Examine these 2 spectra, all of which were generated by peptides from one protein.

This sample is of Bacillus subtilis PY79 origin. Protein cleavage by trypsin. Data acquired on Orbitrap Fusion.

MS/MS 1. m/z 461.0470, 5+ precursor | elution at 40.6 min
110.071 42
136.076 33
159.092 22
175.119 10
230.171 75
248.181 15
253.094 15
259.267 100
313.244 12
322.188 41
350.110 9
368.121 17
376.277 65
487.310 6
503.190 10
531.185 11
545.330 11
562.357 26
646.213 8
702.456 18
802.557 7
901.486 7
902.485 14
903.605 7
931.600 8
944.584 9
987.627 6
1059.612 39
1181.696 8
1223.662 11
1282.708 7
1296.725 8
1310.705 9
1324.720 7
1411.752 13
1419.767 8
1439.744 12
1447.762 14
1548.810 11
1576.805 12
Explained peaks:
mz,ion
110.071,imm. H
136.076,imm. Y
159.092,imm. W
230.171,cleaved tag
253.094,b2
350.110,b3-18
368.121,b3
376.277,y1
503.190,a4
531.185,b4
545.330,y2-17
562.357,y2
646.213,b5
802.557,int SK[+229.1629]K[+229.1629]
931.600,int SK[+229.1629]K[+229.1629]E
1419.767,a8
1447.762,b8
1548.810,a9
1576.805,b9
Possible identities:
1. HDDYDSK[+229.1629]K[+229.1629]EYWK[+229.1629] (99%)

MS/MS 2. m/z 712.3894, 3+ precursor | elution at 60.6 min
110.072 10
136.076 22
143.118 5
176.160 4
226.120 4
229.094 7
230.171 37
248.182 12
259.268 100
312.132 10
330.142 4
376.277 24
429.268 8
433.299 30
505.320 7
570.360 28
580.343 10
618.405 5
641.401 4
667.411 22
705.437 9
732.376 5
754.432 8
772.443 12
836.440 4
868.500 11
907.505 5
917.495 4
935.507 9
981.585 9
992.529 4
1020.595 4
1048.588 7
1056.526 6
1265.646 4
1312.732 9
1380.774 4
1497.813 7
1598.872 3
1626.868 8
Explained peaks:
mz,ion
110.072,imm. H
136.076,imm. Y
230.171,cleaved tag
376.277,y1
433.299,y2
570.360,y3
667.411,y4
754.432,b5-18
772.443,b5
917.495,b6-18
935.507,b6
1020.595,a7
1048.588,b7
Possible identities:
1. EGLK[+229.1629]DYLYQEPHGK[+229.1629] (99%)

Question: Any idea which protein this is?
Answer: Spore coat protein G (cotG, P39801).

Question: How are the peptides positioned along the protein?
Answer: EGLKDYLYQEPHGK (19-32), HDDYDSKKEYWK (172-183).

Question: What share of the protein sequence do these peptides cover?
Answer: They cover 13% of the protein, 26 of its 195 residues.